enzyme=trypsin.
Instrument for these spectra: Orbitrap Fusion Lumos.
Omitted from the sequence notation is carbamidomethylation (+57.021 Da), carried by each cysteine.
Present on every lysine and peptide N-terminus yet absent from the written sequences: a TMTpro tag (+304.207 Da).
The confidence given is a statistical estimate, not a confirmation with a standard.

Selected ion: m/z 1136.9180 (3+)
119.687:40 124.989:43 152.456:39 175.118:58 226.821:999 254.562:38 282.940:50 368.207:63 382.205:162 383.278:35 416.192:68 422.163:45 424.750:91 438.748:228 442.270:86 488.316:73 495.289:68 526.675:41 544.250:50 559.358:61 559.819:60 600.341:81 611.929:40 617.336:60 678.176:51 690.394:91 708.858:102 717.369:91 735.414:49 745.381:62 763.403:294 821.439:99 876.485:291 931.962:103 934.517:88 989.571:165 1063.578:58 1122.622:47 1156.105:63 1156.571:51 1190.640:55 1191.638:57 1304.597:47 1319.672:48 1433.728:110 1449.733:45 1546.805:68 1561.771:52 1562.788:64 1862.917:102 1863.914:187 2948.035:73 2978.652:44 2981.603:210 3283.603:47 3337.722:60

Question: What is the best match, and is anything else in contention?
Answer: {"HSAYILQNSDLPGFNQEQQLMMATLVR": "very high, 99%"}

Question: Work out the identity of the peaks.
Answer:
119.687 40 unknown
124.989 43 unknown
152.456 39 unknown
175.118 58 y1
226.821 999 unknown
254.562 38 unknown
282.940 50 unknown
368.207 63 unknown
382.205 162 b4²⁺
383.278 35 unknown
416.192 68 int(PGFN)
422.163 45 unknown
424.750 91 unknown
438.748 228 b5²⁺
442.270 86 b1
488.316 73 y4
495.289 68 b6²⁺
526.675 41 unknown
544.250 50 int(PGFNQ)
559.358 61 y5
559.819 60 unknown
600.341 81 b3
611.929 40 unknown
617.336 60 unknown
678.176 51 unknown
690.394 91 y6
708.858 102 b10-NH3²⁺
717.369 91 b10²⁺
735.414 49 unknown
745.381 62 unknown
763.403 294 b4
821.439 99 y7
876.485 291 b5
931.962 103 y16²⁺
934.517 88 y8
989.571 165 b6
1063.578 58 unknown
1122.622 47 unknown
1156.105 63 unknown
1156.571 51 unknown
1190.640 55 y10
1191.638 57 y10 isotope
1304.597 47 unknown
1319.672 48 y11
1433.728 110 b10
1449.733 45 unknown
1546.805 68 b11
1561.771 52 y13
1562.788 64 unknown
1862.917 102 y16
1863.914 187 y16 isotope
2948.035 73 unknown
2978.652 44 unknown
2981.603 210 unknown
3283.603 47 unknown
3337.722 60 unknown

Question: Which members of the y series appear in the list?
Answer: y1, y4, y5, y6, y7, y8, y10, y11, y13 and y16.

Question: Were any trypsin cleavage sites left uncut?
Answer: Zero.

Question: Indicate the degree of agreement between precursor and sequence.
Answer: The computed m/z is 1136.9170; the error is therefore +0.9 ppm.

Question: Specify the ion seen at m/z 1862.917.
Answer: m/z 1862.917 represents y16, namely the last 16 residues (PGFNQEQQLMMATLVR), charge 1+.